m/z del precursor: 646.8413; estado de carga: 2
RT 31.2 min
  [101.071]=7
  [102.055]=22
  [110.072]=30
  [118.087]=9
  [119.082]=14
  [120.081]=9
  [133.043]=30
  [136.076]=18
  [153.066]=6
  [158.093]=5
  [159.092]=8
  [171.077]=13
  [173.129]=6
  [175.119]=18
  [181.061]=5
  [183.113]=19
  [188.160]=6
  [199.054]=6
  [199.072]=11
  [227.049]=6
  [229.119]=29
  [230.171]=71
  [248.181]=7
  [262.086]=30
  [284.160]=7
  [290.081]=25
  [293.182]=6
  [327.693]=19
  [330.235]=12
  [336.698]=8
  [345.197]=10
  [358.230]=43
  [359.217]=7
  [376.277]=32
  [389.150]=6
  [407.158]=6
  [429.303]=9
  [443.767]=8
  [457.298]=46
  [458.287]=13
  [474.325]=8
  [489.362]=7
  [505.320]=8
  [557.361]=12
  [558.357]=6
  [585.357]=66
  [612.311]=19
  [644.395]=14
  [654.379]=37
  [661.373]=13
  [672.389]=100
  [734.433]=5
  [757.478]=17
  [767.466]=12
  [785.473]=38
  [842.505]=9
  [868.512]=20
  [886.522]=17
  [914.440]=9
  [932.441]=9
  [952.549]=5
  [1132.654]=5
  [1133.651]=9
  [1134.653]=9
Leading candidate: [TMT6plex]-QVQSLTC[Carbamidomethyl]EV
Assignment confidence: very high
Next best: none found
Chemical formula: C51[13C]4H94N13[15N]O19S
Backbone bonds with an ion: 7 of 8
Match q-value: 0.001
Source protein: Vimentin (VIM, P08670)
Residues: 322-330
Observed mass: 1291.668 Da
Specificity: one end was not made by the enzyme
Stretches of unproven order: C7-E8
Peak assignments: 101.07 (imm(Q)); 102.06 (imm(E)); 118.09 (y1); 133.04 (imm(C(cam))); 229.12 (y2-18); 230.17 (cleaved tag); 262.09 (internal TC[Carbamidomethyl]); 290.08 (internal C[Carbamidomethyl]E); 330.24 (a1); 358.23 (b1); 389.15 (y3-18); 407.16 (y3); 429.30 (a2); 457.30 (b2); 557.36 (a3); 585.36 (b3); 644.40 (a4); 654.38 (b4-18); 672.39 (b4); 757.48 (a5); 767.47 (b5-18); 785.47 (b5); 868.51 (b6-18); 886.52 (b6)

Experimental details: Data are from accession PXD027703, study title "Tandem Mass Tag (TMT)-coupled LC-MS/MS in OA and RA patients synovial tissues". The biological material was derived from Homo sapiens. Recorded for this sample: run type: fraction series; material: synovial tissue; mixed groups: rheumatoid arthritis pools and osteoarthritis pools; extract: high pH reversed-phase peptide fraction. The peptides come from proteins digested with trypsin. MS/MS on Q Exactive, fragmentation by HCD.